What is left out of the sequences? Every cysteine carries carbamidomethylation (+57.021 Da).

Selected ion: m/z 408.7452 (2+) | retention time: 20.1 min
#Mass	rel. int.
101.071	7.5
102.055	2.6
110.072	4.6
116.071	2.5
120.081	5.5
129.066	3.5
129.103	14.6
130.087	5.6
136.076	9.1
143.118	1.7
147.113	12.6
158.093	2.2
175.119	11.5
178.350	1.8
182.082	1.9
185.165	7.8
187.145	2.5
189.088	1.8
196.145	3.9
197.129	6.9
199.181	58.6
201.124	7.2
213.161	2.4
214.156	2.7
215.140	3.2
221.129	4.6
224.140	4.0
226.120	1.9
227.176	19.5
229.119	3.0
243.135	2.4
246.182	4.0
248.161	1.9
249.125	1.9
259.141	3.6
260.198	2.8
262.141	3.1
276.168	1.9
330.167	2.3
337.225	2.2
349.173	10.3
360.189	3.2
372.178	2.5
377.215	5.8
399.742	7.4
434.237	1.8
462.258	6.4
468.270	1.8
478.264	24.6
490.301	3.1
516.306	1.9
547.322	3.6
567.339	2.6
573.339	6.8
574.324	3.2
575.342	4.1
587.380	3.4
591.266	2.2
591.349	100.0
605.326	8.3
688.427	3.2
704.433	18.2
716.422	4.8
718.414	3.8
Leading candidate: QLIISDK
Confidence: 90%
PTMs: none | Bond coverage: 6 of 6 | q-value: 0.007 | Precursor neutral mass: 815.476 Da | Order taken from the database: none
Fragment ions: a1 at 101.07; y1-H2O at 129.10; y1-NH3 at 130.09; y1 at 147.11; a2 at 214.16; b2-H2O at 224.14; y2 at 262.14; b3-H2O at 337.23; y3 at 349.17; parent-H2O++ at 399.74; y4 at 462.26; y5 at 575.34; y6 at 688.43

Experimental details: The sample was obtained from Arabidopsis thaliana. Experimental condition: material: whole seedlings; time: 11 days old. Digestion enzyme: trypsin. Instrument and fragmentation method: Orbitrap Fusion Lumos, HCD.